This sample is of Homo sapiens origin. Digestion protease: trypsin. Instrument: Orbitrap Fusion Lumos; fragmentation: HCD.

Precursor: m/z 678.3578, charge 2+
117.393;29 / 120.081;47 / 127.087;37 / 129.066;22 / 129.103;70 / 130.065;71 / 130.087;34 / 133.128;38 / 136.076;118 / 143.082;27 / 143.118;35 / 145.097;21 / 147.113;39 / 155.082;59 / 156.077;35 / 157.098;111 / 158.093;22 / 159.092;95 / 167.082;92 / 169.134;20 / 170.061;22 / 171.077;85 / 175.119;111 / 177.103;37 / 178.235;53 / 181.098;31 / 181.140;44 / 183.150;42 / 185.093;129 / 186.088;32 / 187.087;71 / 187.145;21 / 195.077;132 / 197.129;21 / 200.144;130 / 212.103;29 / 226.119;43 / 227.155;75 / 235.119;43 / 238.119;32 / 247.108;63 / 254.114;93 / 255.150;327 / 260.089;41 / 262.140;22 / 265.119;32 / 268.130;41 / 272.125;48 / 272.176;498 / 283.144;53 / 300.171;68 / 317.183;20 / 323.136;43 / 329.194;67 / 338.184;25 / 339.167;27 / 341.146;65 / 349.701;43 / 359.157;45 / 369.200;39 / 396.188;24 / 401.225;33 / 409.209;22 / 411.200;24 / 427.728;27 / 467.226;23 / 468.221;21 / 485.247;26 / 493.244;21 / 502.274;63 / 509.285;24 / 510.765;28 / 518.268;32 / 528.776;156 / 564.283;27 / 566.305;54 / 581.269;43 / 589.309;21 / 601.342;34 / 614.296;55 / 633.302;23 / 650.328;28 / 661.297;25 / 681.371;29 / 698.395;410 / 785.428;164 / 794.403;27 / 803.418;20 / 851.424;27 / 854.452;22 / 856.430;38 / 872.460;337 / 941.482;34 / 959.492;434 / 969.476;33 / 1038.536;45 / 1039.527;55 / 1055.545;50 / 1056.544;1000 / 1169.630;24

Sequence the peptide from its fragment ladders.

Precursor neutral mass is 1354.701 Da (m/z 678.3578, charge state 2+).

Here is the y series, read from the C-terminus and starting from water plus a proton (19.018):
y1 181.140: +162.122 = R(+6.02)
y3 401.225: +220.085 = maybe G + Y; order not shown
y4 502.274: +101.049 = T
y5 601.342: +99.068 = V
y6 698.395: +97.053 = P
y7 785.428: +87.033 = S
y8 872.460: +87.032 = S
y9 959.492: +87.032 = S
y10 1056.544: +97.052 = P
y11 1169.630: +113.086 = L/I
Gap from the last y ion to MH+: 186.08 = W

b series, N-terminal end first, starting from the mass of a proton (1.007):
b2 300.171: +299.164 = maybe L/I + W; order not shown
b? 854.452: +554.281 = residues left unassigned

Sequence with mass gaps: WLPSSSPVT{220.085}R[Label:13C(6)]. L = Leu or Ile.

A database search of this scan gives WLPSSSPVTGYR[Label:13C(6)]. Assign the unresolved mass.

220.085: GY, 220.085 by calculation
Its calculated mass is 1354.698 Da, and the precursor gives 1354.701.

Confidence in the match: 99%
Fragment matches: y1 +R[Label:13C(6)] at 181.14, y3 +GY at 401.23, y4 +T at 502.27, y5 +V at 601.34, y6 +P at 698.40, y6^2+ at 349.70, y7 +S at 785.43, y8 +S at 872.46, y9 +S at 959.49, y10 +P at 1056.54, y10^2+ at 528.78, y11 +L at 1169.63, b2 +WL at 300.17, b8 at 854.45, y4-17 at 485.25, y6-17 at 681.37, y8-18^2+ at 427.73, y9-18 at 941.48, y10-18 at 1038.54, y10-17 at 1039.53, a2 at 272.18, internal PS-28 at 157.10, internal PS-18 at 167.08, internal PV-28 at 169.13, internal PS at 185.09, internal PV at 197.13, internal PSS-18 at 254.11, internal PSS at 272.13, internal PSSS at 359.16, Imm-Y at 136.08, Imm-W at 159.09